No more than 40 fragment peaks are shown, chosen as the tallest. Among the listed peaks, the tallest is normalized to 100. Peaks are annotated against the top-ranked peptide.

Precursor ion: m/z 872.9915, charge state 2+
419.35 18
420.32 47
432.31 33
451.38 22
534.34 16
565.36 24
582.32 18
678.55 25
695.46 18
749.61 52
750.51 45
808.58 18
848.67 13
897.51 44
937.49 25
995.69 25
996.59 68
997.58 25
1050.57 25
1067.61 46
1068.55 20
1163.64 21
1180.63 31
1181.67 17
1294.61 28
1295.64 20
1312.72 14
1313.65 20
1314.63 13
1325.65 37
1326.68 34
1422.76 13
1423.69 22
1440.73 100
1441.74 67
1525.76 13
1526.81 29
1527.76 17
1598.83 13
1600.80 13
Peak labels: 451.38 y1; 565.36 y2; 678.55 y3; 749.61 y4; 848.67 y5; 995.69 y6; 1325.65 y9; 420.32 b1; 534.34 b2; 897.51 b5; 996.59 b6; 1067.61 b7; 1180.63 b8; 1294.61 b9; 1050.57 b7-NH3; 1163.64 b8-NH3; 997.58 b6 13C; 1068.55 b7 13C; 1181.67 b8 13C; 1295.64 b9 13C; 1326.68 y9 13C
Interpretation: [iTRAQ8plex]-DNSEFVALNK[iTRAQ8plex]
Confidence: fairly confident, 90%
Modified residues: an iTRAQ 8-plex tag on the N-terminus and an iTRAQ 8-plex tag on K10 | Formula: C63[13C]14H125N19[15N]2O24 | Precursor error: +3.9 ppm | Protein match: Polynucleotide 5'-hydroxyl-kinase NOL9 (Nol9, A0A8I5YBW7) | Neutral mass: 1743.968 Da

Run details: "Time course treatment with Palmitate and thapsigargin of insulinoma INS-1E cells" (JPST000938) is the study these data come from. Species sampled: Rattus rattus. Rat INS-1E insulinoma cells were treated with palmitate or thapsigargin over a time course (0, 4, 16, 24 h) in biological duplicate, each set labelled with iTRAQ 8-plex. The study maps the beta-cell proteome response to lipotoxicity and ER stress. Sample conditions: material: INS-1E insulinoma cells; strain: INS-1E. Digest: trypsin. Note that the data were acquired on LTQ Orbitrap Velos with CID fragmentation. Low-resolution MS/MS; allow 0.5 m/z on fragment masses.